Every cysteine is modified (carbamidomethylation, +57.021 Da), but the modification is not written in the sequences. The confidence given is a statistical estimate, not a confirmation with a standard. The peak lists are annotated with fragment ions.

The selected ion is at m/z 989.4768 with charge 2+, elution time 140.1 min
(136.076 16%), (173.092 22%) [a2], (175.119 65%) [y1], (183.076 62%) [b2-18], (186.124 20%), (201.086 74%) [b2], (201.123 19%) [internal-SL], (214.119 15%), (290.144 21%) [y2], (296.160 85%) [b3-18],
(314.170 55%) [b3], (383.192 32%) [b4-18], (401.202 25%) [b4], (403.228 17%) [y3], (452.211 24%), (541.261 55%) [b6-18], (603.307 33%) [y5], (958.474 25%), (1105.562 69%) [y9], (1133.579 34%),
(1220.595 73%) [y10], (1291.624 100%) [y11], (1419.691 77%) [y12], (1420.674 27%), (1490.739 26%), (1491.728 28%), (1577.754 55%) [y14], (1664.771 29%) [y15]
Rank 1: [+26.0157]-SSLSSAQADFNQLAELDR 85%; or none of these 15%
Modifications: an acetaldehyde adduct on the N-terminus | Backbone bonds with an ion: 11 of 17 | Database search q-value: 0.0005 | Species: Mus musculus | Measured neutral mass: 1976.939 Da | Order not shown by the fragments: S1-S2, S5-A6, F10-L13, A14-E15

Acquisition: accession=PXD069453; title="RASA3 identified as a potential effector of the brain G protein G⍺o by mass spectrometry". Origin (species): Mus musculus. The proteins underwent trypsin digestion. Tandem mass spectra were obtained on Q Exactive Plus.